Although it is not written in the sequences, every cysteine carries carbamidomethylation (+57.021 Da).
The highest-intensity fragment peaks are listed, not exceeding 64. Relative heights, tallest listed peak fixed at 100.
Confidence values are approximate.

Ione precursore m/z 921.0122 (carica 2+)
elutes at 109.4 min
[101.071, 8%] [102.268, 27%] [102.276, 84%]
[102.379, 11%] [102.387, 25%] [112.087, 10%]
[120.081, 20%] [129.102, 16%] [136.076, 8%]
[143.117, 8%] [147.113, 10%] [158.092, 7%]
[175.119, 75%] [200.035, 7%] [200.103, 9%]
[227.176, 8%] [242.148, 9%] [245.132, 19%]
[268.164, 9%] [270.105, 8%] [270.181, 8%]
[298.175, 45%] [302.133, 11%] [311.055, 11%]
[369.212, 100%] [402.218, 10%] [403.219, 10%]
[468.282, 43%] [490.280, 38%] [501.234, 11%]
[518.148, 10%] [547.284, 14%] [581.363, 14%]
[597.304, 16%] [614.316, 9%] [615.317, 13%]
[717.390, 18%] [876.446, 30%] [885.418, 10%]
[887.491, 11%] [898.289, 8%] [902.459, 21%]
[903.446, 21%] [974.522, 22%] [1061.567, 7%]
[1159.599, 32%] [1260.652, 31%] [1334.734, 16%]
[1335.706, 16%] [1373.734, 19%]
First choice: (fo)-GLVAVITGGASGLGLATAER [high]
Modifications: formylation on the N-terminus
Calculated monoisotopic mass: 1840.0054 Da
Mass error: +2.4 ppm
Share of listed intensity explained: 47%
Cleavages seen: 10 of 19
Assignments:
ion	m/z
b4	369.212
y1	175.119
b3	298.175
b5	468.282
y13	1159.599
y14	1260.652
y10	974.522
y15	1373.734
y7	717.390
y5	547.284
b6	581.363
int(TAE)	302.133
y9	887.491
imm(R-NH3)	112.087
int(GLA)	242.148
a3	270.181
y1-NH3	158.092

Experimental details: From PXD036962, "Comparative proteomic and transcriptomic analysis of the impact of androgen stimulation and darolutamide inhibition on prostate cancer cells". Source species: Homo sapiens. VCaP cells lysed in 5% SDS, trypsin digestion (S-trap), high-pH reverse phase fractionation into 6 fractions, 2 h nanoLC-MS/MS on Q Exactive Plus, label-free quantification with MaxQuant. Experimental condition: strain: VCaP; material: prostate cancer cell line. Protease: trypsin. Setup: Q Exactive Plus, HCD.